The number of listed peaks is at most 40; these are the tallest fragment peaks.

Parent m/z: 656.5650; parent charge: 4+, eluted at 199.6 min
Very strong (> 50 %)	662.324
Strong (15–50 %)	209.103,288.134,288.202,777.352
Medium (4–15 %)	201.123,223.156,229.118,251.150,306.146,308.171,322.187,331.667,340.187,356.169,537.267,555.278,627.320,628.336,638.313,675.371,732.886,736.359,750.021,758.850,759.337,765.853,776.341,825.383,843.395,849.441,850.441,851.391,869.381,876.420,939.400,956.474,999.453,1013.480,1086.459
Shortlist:
#1 GTFAHLSELHC(cm)DKLHVDPENFR, very likely, 90%
PTMs: carboxymethylation on C11
Chemical formula: C115H171N33O36S
Calculated mass: 2622.2285 Da
Mass error: +0.9 ppm
Explained intensity: 63%
Protein match: Hemoglobin subunit beta (HBB, Q6WN28)
Residues: 84-105
Organism: Callithrix jacchus
Residues whose order the peaks leave open: G1-F3, A4-L6, S7-E8, C11-L14, P18-N20, F21-R22
Labelled peaks: 322.19 -> y2 | 662.32 -> y5 | 331.67 -> y5(2+) | 777.35 -> y6 | 876.42 -> y7 | 1013.48 -> y8 | 765.85 -> y12(2+) | 306.15 -> b3 | 627.32 -> b6 | 843.40 -> b8 | 956.47 -> b9 | 759.34 -> y6-H2O | 288.13 -> b3-H2O | 825.38 -> b8-H2O | 201.12 -> int. LS | 209.10 -> int. AH | 223.16 -> int. HL-CO | 251.15 -> int. HL | 356.17 -> int. FAH

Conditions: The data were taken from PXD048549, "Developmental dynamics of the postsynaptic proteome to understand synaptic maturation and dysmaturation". Species in the dataset: Callithrix jacchus and Mus musculus. Recorded for this sample: health: normal; time: adult; extract: postsynaptic density fraction. The digesting enzyme was trypsin. The measurements used Q Exactive HF-X as the mass spectrometer and HCD for fragmentation.